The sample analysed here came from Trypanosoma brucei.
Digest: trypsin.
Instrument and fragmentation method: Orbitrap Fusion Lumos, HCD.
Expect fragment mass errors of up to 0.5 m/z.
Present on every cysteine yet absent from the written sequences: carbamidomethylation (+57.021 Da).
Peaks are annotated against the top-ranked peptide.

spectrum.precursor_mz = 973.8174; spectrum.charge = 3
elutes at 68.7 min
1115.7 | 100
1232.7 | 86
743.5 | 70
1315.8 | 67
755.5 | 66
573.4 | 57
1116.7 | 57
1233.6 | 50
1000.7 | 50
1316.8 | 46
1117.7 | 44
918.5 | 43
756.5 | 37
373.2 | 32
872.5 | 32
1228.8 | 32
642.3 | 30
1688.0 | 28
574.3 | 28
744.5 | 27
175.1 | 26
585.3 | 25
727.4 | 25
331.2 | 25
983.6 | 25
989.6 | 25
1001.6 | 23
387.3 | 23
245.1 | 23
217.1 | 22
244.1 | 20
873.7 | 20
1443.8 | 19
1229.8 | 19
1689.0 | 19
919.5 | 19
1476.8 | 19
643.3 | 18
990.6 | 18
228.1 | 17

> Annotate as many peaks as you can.
ion	m/z
y1 +R	175.1
y3 +LV	387.3
y5 +GE	573.4
y7 +GI	743.5
y8 +E	872.5
y9 +Q	1000.7
y10 +D	1115.7
y11 +I	1228.8
y12 +S	1315.8
y13 +Q	1443.8
y15 +PF	1688.0
b5	585.3
b6 +G	642.3
b7 +I	755.5
b8 +Y	918.5
b9 +A	989.6
b11 +QD	1232.7
b13 +PF	1476.8
y9-NH3	983.6
a7	727.4
y5 M+1	574.3
y7 M+1	744.5
b7 M+1	756.5
y8 M+1	873.7
b8 M+1	919.5
b9 M+1	990.6
y10 M+1	1116.7
y11 M+1	1229.8
b11 M+1	1233.6
y12 M+1	1316.8
y15 M+1	1689.0

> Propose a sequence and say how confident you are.
HYGNLGIYAQDPFQSIDQEGIGELVR
Estimated confidence: 0.99

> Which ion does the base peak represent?
m/z 1115.7: y10, the last 10 residues (DQEGIGELVR), charge 1+.